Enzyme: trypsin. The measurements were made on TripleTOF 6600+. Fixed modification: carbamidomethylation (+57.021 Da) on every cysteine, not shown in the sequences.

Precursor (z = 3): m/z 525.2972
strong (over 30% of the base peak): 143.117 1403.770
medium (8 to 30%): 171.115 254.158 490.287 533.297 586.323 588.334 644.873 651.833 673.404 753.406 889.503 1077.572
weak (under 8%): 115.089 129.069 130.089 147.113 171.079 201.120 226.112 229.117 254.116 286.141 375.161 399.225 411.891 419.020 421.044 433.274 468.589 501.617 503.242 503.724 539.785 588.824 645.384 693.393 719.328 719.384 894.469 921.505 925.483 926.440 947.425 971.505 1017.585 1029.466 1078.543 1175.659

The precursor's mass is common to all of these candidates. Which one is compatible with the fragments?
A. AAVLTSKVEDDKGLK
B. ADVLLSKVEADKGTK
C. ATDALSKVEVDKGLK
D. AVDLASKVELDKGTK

D

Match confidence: secure
Peak labels: [(143.117, "a2"), (147.113, "y1"), (171.115, "b2"), (229.117, "internal DL"), (286.141, "b3"), (399.225, "b4"), (433.274, "y4"), (501.617, "y14^3"), (588.334, "y11^2"), (644.873, "y12^2"), (693.393, "y13-18^2"), (889.503, "y8"), (1017.585, "y9"), (1175.659, "y11"), (1403.770, "y13")]